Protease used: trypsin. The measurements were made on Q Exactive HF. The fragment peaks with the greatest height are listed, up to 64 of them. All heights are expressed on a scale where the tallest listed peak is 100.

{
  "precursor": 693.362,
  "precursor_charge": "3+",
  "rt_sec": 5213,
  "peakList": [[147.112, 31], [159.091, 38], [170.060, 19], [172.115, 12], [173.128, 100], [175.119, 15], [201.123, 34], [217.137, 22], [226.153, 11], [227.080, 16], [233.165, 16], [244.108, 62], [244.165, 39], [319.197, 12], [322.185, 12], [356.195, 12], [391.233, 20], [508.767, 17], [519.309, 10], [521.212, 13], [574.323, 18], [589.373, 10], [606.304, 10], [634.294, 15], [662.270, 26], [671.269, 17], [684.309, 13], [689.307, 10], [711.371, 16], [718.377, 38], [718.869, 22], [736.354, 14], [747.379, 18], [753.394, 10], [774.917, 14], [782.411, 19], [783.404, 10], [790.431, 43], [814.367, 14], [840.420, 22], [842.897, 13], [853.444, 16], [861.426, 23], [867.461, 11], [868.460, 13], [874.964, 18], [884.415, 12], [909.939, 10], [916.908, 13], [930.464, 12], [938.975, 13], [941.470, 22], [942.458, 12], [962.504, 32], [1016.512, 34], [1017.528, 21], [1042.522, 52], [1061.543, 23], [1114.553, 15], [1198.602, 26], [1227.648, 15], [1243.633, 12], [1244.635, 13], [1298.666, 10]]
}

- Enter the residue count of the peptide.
  20 amino acid residues.

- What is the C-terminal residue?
  Lysine, i.e. K.

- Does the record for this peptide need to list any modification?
  No reportable modification.

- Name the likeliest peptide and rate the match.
  * GGSQSLIHAINFAAHADQLK | near certain, 99%

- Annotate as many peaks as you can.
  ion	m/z
y_1	147.112
y_6^2	356.195
y_5	574.323
y_6	711.371
y_13^2	718.377
y_14^2	774.917
y_7	782.411
y_8	853.444
y_16^2	874.964
b_18^2	909.939
b_11-NH3	1061.543
y_10	1114.553
y_11	1227.648
y_12	1298.666
Apparently also in the isolation window: WGVTTSQAYFPK, charge 2, m/z 692.85; its peaks: b_2 244.108, y_2 244.165, y_3 391.233, y_7 840.420, y_8 941.470, y_11 1198.602